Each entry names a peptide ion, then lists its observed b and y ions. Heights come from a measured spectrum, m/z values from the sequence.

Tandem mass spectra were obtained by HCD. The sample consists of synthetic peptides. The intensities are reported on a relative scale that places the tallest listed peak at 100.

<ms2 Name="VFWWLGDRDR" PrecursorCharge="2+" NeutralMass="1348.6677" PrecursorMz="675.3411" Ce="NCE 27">
<masses>175.119 247.144 290.146 366.193 433.223 446.247 459.233 552.273 561.274 618.295 619.303 625.807 731.379 732.387 789.408 904.435 917.459 1060.536 1103.538 1175.563</masses>
<heights>100 25 5 4 38 59 19 61 3 19 24 25 11 17 3 15 12 5 9 79</heights>
<ion>"y1+" "b2+" "y2+" "y6++" "b3+" "y3+" "y7++" "y8++" "y4+" "y5+" "b4+" "y9++" "y6+" "b5+" "b6+" "b7+" "y7+" "b8+" "y8+" "b9+"</ion>
</ms2>

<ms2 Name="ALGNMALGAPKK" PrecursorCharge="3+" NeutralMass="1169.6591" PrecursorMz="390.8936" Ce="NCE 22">
<masses>147.113 185.128 250.663 307.205 356.193 372.261 408.244 443.298 465.265 487.233 493.776 500.319 550.318 558.270 613.403 684.440 815.481</masses>
<heights>2 16 1 2 3 10 6 3 4 7 100 30 15 3 19 13 4</heights>
<ion>"y1+" "b2+" "y5++" "y6++" "b4+" "y3+" "y8++" "y4+" "y9++" "b5+" "y10++" "y5+" "y11++" "b6+" "y6+" "y7+" "y8+"</ion>
</ms2>

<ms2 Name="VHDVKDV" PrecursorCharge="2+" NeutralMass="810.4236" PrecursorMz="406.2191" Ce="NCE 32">
<masses>118.086 226.119 233.113 237.135 347.680 352.162 356.685 361.208 451.230 460.277 575.304 694.352 712.362</masses>
<heights>21 5 21 70 28 76 100 40 14 10 21 6 17</heights>
<ion>"y1+" "b4++" "y2+" "b2+" "b6++" "b3+" "y6++" "y3+" "b4+" "y4+" "y5+" "b6+" "y6+"</ion>
</ms2>

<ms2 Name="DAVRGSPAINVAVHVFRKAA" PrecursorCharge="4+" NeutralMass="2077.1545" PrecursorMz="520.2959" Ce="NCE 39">
<masses>145.097 161.092 187.071 198.124 289.187 293.651 342.177 377.696 414.746 442.241 445.288 464.280 491.259 498.296 499.262 499.798 549.333 586.294 592.357 598.348 606.354 631.371 662.896 691.425 698.415 754.384 828.484 867.468 927.552 981.511 998.589</masses>
<heights>3 3 10 3 5 9 15 5 47 6 6 12 3 3 4 34 20 51 31 7 42 3 12 42 6 100 57 10 22 6 23</heights>
<ion>"y3++" "y2+" "b2+" "y5+++" "y3+" "b6++" "b7++" "b8++" "y7++" "b4+" "y4+" "y8++" "b10++" "y14+++" "b5+" "y9++" "y10++" "b6+" "y5+" "y17+++" "y11++" "y18+++" "y12++" "y6+" "y13++" "b8+" "y7+" "b9+" "y8+" "b10+" "y9+"</ion>
</ms2>

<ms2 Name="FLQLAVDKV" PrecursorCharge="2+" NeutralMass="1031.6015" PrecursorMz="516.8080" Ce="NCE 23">
<masses>118.086 246.181 261.160 266.160 361.208 386.732 389.218 443.274 458.269 460.277 502.302 531.314 573.340 644.398 672.408 772.456 787.435 885.540 915.530</masses>
<heights>6 8 46 1 19 23 41 6 5 19 10 41 14 58 10 100 5 11 6</heights>
<ion>"y1+" "y2+" "b2+" "y5++" "y3+" "y7++" "b3+" "y8++" "b8++" "y4+" "b4+" "y5+" "b5+" "y6+" "b6+" "y7+" "b7+" "y8+" "b8+"</ion>
</ms2>

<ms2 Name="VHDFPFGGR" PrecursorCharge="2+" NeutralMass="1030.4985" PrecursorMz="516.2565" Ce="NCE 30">
<masses>175.119 237.135 289.162 352.162 436.230 466.722 499.230 533.283 680.352 795.378 932.437</masses>
<heights>5 61 3 28 2 92 9 46 58 100 3</heights>
<ion>"y1+" "b2+" "y3+" "b3+" "y4+" "y8++" "b4+" "y5+" "y6+" "y7+" "y8+"</ion>
</ms2>

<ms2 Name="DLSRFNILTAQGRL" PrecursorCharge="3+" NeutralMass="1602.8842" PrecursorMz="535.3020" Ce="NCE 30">
<masses>132.102 229.118 237.145 272.664 288.203 323.188 345.224 367.185 379.730 423.727 472.251 473.283 480.269 530.793 544.320 619.320 645.368 688.394 733.363 758.452 846.447 959.531 1060.579</masses>
<heights>1 21 1 2 16 4 13 10 1 10 2 22 1 4 29 3 100 21 43 18 56 8 1</heights>
<ion>"y1+" "b2+" "y4++" "y5++" "y2+" "y6++" "y3+" "b6++" "y7++" "b7++" "b4+" "y4+" "b8++" "b9++" "y5+" "b5+" "y6+" "y12++" "b6+" "y7+" "b7+" "b8+" "b9+"</ion>
</ms2>

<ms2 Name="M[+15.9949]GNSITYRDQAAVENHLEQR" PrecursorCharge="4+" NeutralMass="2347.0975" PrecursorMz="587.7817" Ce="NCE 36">
<masses>175.119 205.064 303.178 319.107 341.685 398.707 406.139 432.220 463.228 470.221 512.762 545.304 548.281 576.952 610.634 648.329 677.340 682.363 705.342 734.361 783.393 796.406 864.924 915.448 925.449 971.990 1015.506 1024.517 1095.554</masses>
<heights>26 28 66 10 39 23 6 56 6 3 15 100 9 13 39 10 19 37 9 3 4 44 9 30 42 8 7 16 7</heights>
<ion>"y1+" "b2+" "y2+" "b3+" "y5++" "y6++" "b4+" "y3+" "y7++" "b8++" "y8++" "y4+" "y9++" "y14+++" "y15+++" "y16+++" "y17+++" "y5+" "y12++" "y19+++" "y13++" "y6+" "y14++" "y15++" "y7+" "y16++" "y17++" "y8+" "y9+"</ion>
</ms2>

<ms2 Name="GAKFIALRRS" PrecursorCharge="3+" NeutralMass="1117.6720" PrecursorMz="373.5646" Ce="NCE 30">
<masses>106.050 129.066 262.151 301.690 358.232 404.229 431.767 495.814</masses>
<heights>4 5 1 3 17 2 100 50</heights>
<ion>"y1+" "b2+" "y2+" "y5++" "y6++" "b4+" "y7++" "y8++"</ion>
</ms2>

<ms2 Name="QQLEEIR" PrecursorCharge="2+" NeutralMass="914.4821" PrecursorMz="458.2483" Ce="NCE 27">
<masses>175.119 257.124 288.203 330.190 370.208 417.246 546.288 659.372 787.431</masses>
<heights>26 10 62 13 2 60 84 100 6</heights>
<ion>"y1+" "b2+" "y2+" "y5++" "b3+" "y3+" "y4+" "y5+" "y6+"</ion>
</ms2>

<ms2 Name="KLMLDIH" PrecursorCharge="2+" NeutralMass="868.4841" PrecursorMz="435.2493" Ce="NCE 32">
<masses>156.077 242.186 269.161 373.227 384.188 486.311 497.272 601.338 628.312 714.422 741.396</masses>
<heights>100 7 45 3 13 2 13 10 27 2 16</heights>
<ion>"y1+" "b2+" "y2+" "b3+" "y3+" "b4+" "y4+" "b5+" "y5+" "b6+" "y6+"</ion>
</ms2>